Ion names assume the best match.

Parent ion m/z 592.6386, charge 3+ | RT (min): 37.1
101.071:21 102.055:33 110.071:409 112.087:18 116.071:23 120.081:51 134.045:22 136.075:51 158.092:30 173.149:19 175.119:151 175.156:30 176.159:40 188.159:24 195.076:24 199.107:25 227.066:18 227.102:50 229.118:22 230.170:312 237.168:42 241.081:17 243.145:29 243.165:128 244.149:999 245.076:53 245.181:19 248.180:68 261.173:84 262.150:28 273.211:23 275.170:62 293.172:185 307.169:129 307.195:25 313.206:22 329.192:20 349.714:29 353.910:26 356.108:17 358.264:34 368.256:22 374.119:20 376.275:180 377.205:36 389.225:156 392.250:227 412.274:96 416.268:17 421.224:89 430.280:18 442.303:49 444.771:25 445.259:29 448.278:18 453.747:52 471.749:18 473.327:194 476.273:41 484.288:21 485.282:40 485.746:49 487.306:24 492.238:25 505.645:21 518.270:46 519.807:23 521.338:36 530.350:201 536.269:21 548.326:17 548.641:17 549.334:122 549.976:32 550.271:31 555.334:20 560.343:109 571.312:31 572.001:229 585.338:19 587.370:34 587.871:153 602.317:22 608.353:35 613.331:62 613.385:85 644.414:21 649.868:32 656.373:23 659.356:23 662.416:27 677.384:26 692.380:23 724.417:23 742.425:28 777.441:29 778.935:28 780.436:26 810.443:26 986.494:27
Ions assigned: 102.06 -> immonium E | 110.07 -> immonium H | 230.17 -> cleaved tag | 237.17 -> y2++ | 307.17 -> b3++ | 356.11 -> int. DEE-H2O | 358.26 -> y1-H2O | 374.12 -> int. DEE | 376.28 -> y1 | 377.21 -> b1 | 412.27 -> b2-CH4SO | 421.22 -> b5++ | 448.28 -> a2 | 473.33 -> y2 | 476.27 -> b2 | 485.75 -> b6++ | 530.35 -> y3 | 549.33 -> b3-CH4SO | 550.27 -> b7++ | 585.34 -> a3 | 613.33 -> b3 | 613.39 -> y4-CH4SO | 662.42 -> b4-CH4SO | 677.38 -> y4 | 742.43 -> y5-CH4SO | 777.44 -> b5-CH4SO | 986.49 -> y7-CH4SO
Candidate: [TMT6plex]-M[Oxidation]VHIDEEM[Oxidation]GPK[TMT6plex], near certain, 99%
Mods: a TMT 6/10/11-plex tag on the N-terminus, oxidation on M1, oxidation on M8 and a TMT 6/10/11-plex tag on K11
Elemental formula: C70[13C]8H128N16[15N]2O24S2
Precursor error: -3.4 ppm
Matched intensity: 36%
Protein: Activity-dependent neuroprotector homeobox protein (Adnp, Q9Z103)
Organism: Mus musculus
Stretches of unproven order: I4-D5

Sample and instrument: Sample source (organism): Mus musculus. Sample details: material: CD4+ T cell blasts; extract: streptavidin affinity purification; mixed: p110δ-AviTag vs control pull-down, unstimulated vs TCR-stimulated. The digesting enzyme was trypsin. The fragmentation method was HCD, and the measurements were made on Q Exactive Plus.